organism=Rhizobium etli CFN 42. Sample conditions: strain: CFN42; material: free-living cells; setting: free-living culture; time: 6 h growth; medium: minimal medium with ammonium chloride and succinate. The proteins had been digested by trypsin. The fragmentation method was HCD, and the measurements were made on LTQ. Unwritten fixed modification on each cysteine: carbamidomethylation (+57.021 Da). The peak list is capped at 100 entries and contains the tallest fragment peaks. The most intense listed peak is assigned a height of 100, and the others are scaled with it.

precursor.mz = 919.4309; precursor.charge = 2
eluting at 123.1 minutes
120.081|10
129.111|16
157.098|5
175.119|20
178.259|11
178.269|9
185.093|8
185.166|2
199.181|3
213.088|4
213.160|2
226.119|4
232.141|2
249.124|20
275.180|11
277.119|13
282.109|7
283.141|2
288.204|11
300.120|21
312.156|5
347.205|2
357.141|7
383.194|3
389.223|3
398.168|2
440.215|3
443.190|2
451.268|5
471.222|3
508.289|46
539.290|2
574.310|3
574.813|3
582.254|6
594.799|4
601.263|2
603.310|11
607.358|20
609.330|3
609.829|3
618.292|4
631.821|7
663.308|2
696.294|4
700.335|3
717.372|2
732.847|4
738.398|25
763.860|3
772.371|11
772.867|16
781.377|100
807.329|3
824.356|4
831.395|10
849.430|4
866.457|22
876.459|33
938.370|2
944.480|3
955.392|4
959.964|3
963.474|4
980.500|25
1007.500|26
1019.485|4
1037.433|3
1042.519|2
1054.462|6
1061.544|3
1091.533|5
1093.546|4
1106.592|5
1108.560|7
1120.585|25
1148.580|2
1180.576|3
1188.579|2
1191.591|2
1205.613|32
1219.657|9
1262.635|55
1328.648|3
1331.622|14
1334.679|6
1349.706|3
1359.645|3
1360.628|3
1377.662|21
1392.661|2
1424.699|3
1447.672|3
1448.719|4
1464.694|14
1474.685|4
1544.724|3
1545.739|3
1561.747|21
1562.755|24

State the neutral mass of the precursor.
Neutral mass = 2 × (m/z − 1.00728) = 1836.847 Da.

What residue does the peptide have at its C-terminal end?
R = arginine.

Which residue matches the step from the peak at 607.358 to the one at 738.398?
With a residue mass of 131.040, methionine (M) matches the gap of 131.040.

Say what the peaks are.
- 120.081: imm F
- 157.098: internal VG
- 175.119: y(1)+
- 185.093: internal PS
- 226.119: internal PQ
- 249.124: a(2)+
- 277.119: b(2)+
- 282.109: internal PSD-H2O
- 283.141: internal GPQ
- 288.204: y(2)+
- 300.120: internal PSD
- 357.141: internal PSDG
- 398.168: internal DGPQ
- 443.190: b(4)-H2O+
- 451.268: y(3)+
- 508.289: y(4)+
- 582.254: internal PSDGPQ
- 594.799: y(10)-NH3++
- 603.310: y(10)++
- 607.358: y(5)+
- 631.821: y(11)++
- 732.847: y(13)++
- 738.398: y(6)+
- 772.371: y(14)-H2O++
- 772.867: y(14)-NH3++
- 781.377: y(14)++
- 849.430: y(7)-NH3+
- 866.457: y(7)+
- 963.474: y(8)-NH3+
- 980.500: y(8)+
- 1091.533: y(9)-NH3+
- 1108.560: y(9)+
- 1188.579: y(10)-NH3+
- 1205.613: y(10)+
- 1262.635: y(11)+
- 1359.645: y(12)-H2O+
- 1360.628: y(12)-NH3+
- 1377.662: y(12)+
- 1447.672: y(13)-NH3+
- 1464.694: y(13)+
- 1544.724: y(14)-NH3+
- 1545.739: y(14)-NH3+ isotope
- 1561.747: y(14)+
- 1562.755: y(14)+ isotope

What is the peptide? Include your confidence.
FEPSDGPQNQMVGYLR [0.99]

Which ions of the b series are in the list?
b2.

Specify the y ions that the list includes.
y1, y2, y3, y4, y5, y6, y7, y8, y9, y10, y11, y12, y13 and y14.

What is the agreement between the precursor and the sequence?
The mass error is +0.4 ppm, as the calculated m/z is 919.4305.

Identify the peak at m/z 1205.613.
It is y(10)+ at m/z 1205.613: the last 10 residues (PQNQMVGYLR), charge 1+.